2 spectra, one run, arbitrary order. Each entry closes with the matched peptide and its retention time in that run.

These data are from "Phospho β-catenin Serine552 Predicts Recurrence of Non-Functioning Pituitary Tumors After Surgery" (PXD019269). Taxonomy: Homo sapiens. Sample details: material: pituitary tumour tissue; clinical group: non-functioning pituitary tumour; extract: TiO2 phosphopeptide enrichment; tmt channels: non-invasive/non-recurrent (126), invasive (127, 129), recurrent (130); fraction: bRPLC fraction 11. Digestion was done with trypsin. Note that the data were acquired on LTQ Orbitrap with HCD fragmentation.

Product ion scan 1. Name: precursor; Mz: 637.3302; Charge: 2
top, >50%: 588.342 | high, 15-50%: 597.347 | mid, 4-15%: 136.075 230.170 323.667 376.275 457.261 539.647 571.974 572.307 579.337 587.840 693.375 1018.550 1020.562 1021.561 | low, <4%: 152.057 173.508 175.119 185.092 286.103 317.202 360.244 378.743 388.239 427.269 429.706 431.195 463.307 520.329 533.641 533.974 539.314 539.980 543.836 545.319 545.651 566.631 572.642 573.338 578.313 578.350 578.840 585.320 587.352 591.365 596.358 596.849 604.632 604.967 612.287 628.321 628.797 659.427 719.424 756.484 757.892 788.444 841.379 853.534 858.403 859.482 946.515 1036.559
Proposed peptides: {"(+229.16)-SAS(+79.97)QAGSK(+229.16)": "99%"}
Fragment annotation: y1+ (376.275) | y2+ (463.307) | y3+ (520.329) | y4+ (591.365) | y5+ (719.424) | b1+ (317.202) | b2+ (388.239) | y6-H3PO4+ (788.444) | y7-H3PO4+ (859.482) | b3-H3PO4+ (457.261) | b4-H3PO4+ (585.320) | a2+ (360.244) | parent-H3PO4++ (588.342) | parent-H2O++ (628.321) | cleaved tag (230.170)
Eluted at 14.8 min

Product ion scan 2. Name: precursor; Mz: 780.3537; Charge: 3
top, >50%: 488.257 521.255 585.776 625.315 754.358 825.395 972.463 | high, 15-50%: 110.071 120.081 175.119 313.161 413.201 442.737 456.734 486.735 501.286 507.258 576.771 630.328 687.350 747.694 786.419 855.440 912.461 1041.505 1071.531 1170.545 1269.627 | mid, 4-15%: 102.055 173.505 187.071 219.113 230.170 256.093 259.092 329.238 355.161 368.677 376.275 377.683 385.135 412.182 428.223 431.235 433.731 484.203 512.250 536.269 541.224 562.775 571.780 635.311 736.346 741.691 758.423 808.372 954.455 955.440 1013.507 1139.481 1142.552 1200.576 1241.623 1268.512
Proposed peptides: {"(+229.16)-VGDEGVS(+79.97)GEEVFAEHGGQAR": "99%"}
Fragment annotation: y1+ (175.119) | y4+ (431.235) | y5+ (488.257) | y6+ (625.315) | y6++ (313.161) | y7+ (754.358) | y7++ (377.683) | y8+ (825.395) | y8++ (413.201) | y9+ (972.463) | y9++ (486.735) | y10+ (1071.531) | y10++ (536.269) | y11+ (1200.576) | b1+ (329.238) | b3+ (501.286) | b4+ (630.328) | b5+ (687.350) | b6+ (786.419) | b9+ (1139.481) | b10+ (1268.512) | y7-H2O+ (736.346) | y7-H2O++ (368.677) | y8-NH3+ (808.372) | y9-H2O+ (954.455) | y9-NH3+ (955.440) | b7-H3PO4+ (855.440) | b8-H3PO4+ (912.461) | b9-H3PO4+ (1041.505) | b10-H3PO4+ (1170.545) | a6+ (758.423) | parent-H3PO4+++ (747.694) | internal EG (187.071) | internal FA (219.113) | internal EE (259.092) | immonium E (102.055) | immonium H (110.071) | immonium F (120.081) | cleaved tag (230.170)
Eluted at 37.6 min